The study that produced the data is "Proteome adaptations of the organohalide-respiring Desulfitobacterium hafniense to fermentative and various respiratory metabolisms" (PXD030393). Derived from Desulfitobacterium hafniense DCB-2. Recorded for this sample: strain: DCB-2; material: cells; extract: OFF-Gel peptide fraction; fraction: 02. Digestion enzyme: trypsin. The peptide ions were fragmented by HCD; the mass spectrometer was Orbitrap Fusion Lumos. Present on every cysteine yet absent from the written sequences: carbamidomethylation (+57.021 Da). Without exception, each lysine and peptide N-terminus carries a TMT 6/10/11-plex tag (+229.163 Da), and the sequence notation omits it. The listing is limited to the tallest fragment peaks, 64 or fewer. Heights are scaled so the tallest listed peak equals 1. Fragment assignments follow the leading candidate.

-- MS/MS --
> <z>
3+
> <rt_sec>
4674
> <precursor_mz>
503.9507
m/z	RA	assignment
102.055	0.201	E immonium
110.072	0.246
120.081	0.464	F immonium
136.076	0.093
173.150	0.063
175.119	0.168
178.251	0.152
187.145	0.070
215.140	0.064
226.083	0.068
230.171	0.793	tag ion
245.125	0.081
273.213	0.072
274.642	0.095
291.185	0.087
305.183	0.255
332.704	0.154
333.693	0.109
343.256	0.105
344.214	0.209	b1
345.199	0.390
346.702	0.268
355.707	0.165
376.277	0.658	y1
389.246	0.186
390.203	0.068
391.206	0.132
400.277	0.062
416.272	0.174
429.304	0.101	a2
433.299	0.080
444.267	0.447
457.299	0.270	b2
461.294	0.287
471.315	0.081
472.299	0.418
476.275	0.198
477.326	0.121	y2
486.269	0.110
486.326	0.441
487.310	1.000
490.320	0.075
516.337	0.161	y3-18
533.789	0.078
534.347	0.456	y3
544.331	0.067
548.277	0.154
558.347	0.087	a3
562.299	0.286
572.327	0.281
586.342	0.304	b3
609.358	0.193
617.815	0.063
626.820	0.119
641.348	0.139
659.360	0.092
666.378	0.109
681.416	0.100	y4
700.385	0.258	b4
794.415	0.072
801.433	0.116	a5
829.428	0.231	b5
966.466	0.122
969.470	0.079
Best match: NLENEFGTK
Reliability: 0.99
Modifications: only the fixed ones | Calculated monoisotopic mass: 1508.8241 Da | Error: +4.1 ppm | Explained intensity: 35% | Observed mass: 1508.830 Da